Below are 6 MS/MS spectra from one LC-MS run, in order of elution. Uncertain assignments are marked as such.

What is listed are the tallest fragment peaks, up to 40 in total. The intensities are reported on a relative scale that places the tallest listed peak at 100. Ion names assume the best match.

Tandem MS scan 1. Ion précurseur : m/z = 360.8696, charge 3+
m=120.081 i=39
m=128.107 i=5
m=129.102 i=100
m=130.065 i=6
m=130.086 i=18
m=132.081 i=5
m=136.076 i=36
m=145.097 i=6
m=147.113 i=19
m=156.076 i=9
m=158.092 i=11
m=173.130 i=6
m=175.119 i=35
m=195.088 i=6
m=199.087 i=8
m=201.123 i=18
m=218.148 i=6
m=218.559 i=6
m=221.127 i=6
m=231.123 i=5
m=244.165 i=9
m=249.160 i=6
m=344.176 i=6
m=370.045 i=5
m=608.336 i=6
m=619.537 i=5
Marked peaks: -
Call: no reliable match

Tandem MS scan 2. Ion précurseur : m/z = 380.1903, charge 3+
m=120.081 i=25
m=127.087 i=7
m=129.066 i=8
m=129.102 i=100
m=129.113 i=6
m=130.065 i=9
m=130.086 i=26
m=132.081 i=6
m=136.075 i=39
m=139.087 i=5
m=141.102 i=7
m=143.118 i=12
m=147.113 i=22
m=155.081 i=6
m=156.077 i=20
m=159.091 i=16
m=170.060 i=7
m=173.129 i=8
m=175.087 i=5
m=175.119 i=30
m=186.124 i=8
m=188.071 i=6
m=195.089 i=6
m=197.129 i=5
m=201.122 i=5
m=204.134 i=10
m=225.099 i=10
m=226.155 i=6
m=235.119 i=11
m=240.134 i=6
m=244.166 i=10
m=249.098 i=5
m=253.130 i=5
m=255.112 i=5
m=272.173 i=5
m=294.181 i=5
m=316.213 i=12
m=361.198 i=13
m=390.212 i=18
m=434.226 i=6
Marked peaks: -
Call: no peptide assigned

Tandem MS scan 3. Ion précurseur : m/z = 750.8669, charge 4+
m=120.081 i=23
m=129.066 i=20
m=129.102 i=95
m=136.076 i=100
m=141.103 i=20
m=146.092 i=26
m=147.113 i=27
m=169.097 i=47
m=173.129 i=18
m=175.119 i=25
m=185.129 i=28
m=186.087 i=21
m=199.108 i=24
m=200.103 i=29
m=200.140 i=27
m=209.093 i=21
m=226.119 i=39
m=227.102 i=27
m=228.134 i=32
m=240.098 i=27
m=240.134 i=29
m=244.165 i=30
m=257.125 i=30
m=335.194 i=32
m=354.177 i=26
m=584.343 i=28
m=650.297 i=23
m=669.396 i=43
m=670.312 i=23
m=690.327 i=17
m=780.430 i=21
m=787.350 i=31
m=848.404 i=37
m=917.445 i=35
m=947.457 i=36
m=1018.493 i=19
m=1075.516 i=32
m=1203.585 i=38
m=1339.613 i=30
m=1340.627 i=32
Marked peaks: -
Call: no reliable match

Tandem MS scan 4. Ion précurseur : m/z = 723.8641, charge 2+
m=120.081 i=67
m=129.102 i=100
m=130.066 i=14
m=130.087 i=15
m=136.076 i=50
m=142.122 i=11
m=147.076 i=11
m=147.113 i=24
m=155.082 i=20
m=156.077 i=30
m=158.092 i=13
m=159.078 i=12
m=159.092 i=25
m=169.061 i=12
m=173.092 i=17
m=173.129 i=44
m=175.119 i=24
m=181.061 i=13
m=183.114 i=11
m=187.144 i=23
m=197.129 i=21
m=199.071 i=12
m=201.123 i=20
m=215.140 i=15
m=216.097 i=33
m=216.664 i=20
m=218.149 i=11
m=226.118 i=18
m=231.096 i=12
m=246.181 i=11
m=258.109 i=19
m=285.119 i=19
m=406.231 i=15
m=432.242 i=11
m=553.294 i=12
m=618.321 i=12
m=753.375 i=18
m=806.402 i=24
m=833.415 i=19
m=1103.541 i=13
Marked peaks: 129.10 is y1-H2O; 159.09 is W immonium; 147.11 is y1; 187.14 is a2; 197.13 is b2-H2O; 833.42 is y7; 130.09 is y1-NH3; 215.14 is b2; 1103.54 is y10; 618.32 is y5; 432.24 is y4; 246.18 is y2
Call: ITEGNVSQWGEVK, very likely
Share of listed intensity explained: 33% | Order not shown by the fragments: I1-T2, G4-V6, S7-Q8, G10-E11

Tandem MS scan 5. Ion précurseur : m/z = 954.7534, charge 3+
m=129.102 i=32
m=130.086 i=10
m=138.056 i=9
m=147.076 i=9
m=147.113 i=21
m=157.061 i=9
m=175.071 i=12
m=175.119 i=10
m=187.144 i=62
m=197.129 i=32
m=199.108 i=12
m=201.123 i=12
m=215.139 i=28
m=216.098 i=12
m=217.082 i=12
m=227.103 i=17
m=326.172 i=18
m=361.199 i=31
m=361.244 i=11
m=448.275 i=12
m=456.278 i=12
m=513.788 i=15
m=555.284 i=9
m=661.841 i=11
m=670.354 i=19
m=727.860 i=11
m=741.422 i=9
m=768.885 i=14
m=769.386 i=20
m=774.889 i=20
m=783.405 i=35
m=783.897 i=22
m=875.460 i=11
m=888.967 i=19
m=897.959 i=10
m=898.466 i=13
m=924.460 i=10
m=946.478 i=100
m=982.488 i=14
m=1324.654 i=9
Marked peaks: -
Call: no peptide assigned

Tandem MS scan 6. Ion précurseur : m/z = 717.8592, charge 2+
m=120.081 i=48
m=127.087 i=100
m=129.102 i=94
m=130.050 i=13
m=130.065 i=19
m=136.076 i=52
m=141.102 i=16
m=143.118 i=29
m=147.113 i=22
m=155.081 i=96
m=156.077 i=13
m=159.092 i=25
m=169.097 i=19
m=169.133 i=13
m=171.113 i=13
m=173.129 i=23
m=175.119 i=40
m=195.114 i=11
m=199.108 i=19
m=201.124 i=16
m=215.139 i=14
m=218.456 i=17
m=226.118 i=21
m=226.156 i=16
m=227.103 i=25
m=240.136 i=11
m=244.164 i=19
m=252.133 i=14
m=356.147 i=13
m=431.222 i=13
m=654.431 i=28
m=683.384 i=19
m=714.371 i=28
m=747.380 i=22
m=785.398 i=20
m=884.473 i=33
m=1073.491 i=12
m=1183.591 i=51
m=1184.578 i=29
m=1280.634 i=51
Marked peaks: 127.09 is a2; 155.08 is b2; 1280.63 is y11; 1183.59 is y10; 175.12 is y1; 884.47 is y7; 143.12 is int(VA-CO); 714.37 is y5; 159.09 is W immonium; 785.40 is y6; 169.10 is int(AP); 141.10 is int(AP-CO); 252.13 is b3; 171.11 is int(VA); 195.11 is int(PP)
Call: GPPPSDVAPWQQR, likely

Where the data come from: Experimental condition: material: conidial surface peptides (trypsin shaving); medium: potato dextrose agar. Peptides were generated by digestion with trypsin. Run on Q Exactive HF.